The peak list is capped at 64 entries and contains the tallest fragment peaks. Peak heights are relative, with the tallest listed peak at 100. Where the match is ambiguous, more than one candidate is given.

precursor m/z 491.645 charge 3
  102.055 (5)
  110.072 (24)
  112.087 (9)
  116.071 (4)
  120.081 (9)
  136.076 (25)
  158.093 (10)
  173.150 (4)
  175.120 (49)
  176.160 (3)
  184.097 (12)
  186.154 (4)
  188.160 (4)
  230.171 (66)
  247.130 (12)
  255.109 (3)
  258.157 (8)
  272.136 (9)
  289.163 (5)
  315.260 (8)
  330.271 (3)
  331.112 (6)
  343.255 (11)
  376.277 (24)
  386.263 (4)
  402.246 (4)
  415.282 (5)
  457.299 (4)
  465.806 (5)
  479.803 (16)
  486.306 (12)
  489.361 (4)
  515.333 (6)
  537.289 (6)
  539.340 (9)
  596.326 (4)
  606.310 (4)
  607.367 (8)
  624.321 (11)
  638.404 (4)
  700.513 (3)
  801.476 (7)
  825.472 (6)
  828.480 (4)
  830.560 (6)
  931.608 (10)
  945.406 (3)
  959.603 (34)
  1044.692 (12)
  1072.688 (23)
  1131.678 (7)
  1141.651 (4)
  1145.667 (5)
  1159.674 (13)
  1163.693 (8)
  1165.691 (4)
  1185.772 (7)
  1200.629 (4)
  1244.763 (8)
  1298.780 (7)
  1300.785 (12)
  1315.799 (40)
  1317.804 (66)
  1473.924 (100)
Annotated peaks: 175.120 y1 | 289.163 y2 | 402.246 y3 | 515.333 y4 | 343.255 b1 | 700.513 b2 | 415.282 b3++ | 479.803 b4++ | 158.093 y1-NH3 | 272.136 y2-NH3 | 315.260 a1 | 102.055 imm. E | 112.087 imm. R-NH3 | 230.171 cleaved tag
First choice: [TMT6plex]-LK[TMT6plex]EEILNR
Reliability: secure, 99%
Chemical formula: C60[13C]8H119N15[15N]2O18; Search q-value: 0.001; Protein: Mitochondrial tRNA methylthiotransferase CDK5RAP1 (CDK5RAP1, Q96SZ6); Position in protein: 188-195; Protein's organism: Homo sapiens

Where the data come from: Sample organism: Homo sapiens. Sample conditions: strain: iPSC line with NKX2-1 GFP and SFTPC tdTomato reporters; material: iPSC-derived alveolar epithelial type 2 cells; genotype: doxycycline-inducible KRAS G12D in AAVS1; extract: whole proteome; tmt mix: doxycycline vs vehicle. Digest: trypsin. Acquisition instrument: Q Exactive HF-X. Where isotope peaks gave a fragment's charge, it was converted to its singly charged m/z.